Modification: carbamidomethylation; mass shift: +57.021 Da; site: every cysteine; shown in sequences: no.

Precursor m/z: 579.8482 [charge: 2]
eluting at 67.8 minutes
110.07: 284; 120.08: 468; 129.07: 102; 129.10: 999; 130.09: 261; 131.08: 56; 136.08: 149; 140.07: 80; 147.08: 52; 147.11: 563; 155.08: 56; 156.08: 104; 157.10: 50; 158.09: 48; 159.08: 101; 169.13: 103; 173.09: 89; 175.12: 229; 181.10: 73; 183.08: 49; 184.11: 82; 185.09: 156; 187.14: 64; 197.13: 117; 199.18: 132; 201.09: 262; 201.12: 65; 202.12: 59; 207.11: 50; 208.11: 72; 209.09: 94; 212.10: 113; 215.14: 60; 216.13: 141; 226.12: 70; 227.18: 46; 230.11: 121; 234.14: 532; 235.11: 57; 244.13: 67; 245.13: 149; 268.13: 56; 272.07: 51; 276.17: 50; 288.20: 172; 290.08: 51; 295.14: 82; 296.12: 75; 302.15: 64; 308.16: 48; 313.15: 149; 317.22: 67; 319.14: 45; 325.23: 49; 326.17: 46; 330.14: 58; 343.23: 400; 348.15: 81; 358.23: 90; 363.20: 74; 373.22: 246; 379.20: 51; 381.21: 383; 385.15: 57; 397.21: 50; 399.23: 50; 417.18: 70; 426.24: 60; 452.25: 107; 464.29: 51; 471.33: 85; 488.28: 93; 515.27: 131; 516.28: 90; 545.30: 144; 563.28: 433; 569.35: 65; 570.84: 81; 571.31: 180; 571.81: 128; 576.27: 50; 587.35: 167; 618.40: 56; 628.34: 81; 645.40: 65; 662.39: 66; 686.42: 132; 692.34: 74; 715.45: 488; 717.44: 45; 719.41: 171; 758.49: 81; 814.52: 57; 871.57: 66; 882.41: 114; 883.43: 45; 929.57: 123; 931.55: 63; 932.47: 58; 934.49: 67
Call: QTTLPFKPVK, probability 0.99
Error: +0.9 ppm
Cleavages seen: 6 of 9
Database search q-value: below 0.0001
Protein match: DNA topoisomerase 2-alpha (Top2a, Q01320)
Location: 1273-1282
Observed mass: 1157.682 Da
Residues whose order the peaks leave open: Q1-T2, T3-L4, P8-V9
What each peak is: 120.08 is immonium F, 129.10 is y1-H2O, 130.09 is y1-NH3, 147.11 is y1, 202.12 is a2, 212.10 is b2-H2O, 230.11 is b2, 313.15 is b3-H2O, 325.23 is y3-H2O, 343.23 is y3, 358.23 is y6^2+, 373.22 is internal PFK, 426.24 is b4-H2O, 471.33 is y4, 569.35 is internal PFKPV, 570.84 is precursor-H2O^2+, 618.40 is y5, 715.45 is y6, 929.57 is y8

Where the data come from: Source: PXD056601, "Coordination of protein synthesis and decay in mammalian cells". The sample originates from Mus musculus. The proteins had been digested by trypsin. Setup: Orbitrap Exploris 480, HCD.